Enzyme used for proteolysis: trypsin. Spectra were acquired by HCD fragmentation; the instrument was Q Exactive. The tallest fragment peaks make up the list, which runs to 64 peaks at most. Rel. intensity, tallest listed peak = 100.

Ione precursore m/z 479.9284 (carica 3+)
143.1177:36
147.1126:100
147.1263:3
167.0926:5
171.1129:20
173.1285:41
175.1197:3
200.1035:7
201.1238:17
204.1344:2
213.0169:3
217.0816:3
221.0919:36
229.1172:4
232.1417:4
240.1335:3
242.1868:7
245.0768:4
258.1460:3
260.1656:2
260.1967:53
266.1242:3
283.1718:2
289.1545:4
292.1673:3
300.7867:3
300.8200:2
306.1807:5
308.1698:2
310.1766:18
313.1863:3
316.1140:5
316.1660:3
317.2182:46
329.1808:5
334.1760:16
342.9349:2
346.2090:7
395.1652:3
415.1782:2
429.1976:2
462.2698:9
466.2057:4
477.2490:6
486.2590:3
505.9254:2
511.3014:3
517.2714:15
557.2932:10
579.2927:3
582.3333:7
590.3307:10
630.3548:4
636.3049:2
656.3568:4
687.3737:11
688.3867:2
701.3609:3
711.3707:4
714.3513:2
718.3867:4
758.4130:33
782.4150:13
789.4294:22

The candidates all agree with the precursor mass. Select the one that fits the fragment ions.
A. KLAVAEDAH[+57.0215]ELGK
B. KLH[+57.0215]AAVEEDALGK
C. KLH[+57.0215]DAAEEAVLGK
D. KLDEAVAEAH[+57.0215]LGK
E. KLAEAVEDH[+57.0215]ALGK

Option D.

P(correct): 90%
Fragment assignments:
| m/z | ion |
|---|---|
| 147.11 | y1 |
| 317.22 | y3 |
| 782.42 | y7 |
| 557.29 | b5 |
| 582.33 | y5 |
| 242.19 | b2 |
| 316.11 | int. DEA |
| 466.21 | int. AEAH[+57.0215] |
| 711.37 | y6 |
| 656.36 | b6 |
| 511.30 | y4 |
| 395.17 | int. EAH[+57.0215] |
| 486.26 | b4 |
| 429.20 | int. LDEA |
| 204.13 | y2 |